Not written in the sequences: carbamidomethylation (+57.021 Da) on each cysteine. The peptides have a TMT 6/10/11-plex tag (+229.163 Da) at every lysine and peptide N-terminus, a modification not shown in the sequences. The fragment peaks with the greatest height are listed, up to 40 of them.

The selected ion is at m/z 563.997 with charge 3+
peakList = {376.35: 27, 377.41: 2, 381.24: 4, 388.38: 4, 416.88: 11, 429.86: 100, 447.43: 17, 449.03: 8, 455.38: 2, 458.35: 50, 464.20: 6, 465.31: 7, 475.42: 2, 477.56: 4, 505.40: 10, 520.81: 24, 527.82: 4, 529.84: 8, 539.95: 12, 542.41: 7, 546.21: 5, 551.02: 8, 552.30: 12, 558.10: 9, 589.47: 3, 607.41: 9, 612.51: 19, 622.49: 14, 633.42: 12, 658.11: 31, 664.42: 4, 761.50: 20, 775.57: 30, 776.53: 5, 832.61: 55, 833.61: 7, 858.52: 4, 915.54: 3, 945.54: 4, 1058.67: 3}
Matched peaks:
  376.35 y1
  447.43 y2
  607.41 y3
  664.42 y4
  761.50 y5
  381.24 y5++
  858.52 y6
  429.86 y6++
  915.54 y7
  458.35 y7++
  539.95 y8++
  612.51 b4
  775.57 b5
  832.61 b6
  416.88 b6++
  465.31 b7++
  542.41 b9++
  622.49 b10++
  658.11 b11++
  589.47 y3-H2O
  558.10 prec-H2O+++
  377.41 y1 iso1
  776.53 b5 iso1
  833.61 b6 iso1
Match: GVLLYGPPGCAK, 99%
PTMs: only the fixed ones
Formula: C72[13C]8H130N16[15N]2O19S
Theoretical neutral mass: 1688.9689 Da
Explained intensity: 79%
Bonds covered: 8 of 11
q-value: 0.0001
Protein: ATPase family gene 2 protein homolog B (AFG2B, Q9BVQ7)
Precursor neutral mass: 1688.969 Da

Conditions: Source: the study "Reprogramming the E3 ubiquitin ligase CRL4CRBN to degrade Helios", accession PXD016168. The sample originates from Homo sapiens. Conditions of this sample: run type: fraction series; strain: Jurkat; material: cells; health: T-cell acute lymphoblastic leukemia cell line; time: 4 hours; tmt channels: vehicle (DMSO) x3, ALV1 1 µM, ALV2 1 µM; fraction: 21. enzyme=trypsin. MS instrument: Orbitrap Fusion Lumos | fragmentation: CID. Fragment m/z values are accurate only to about 0.5.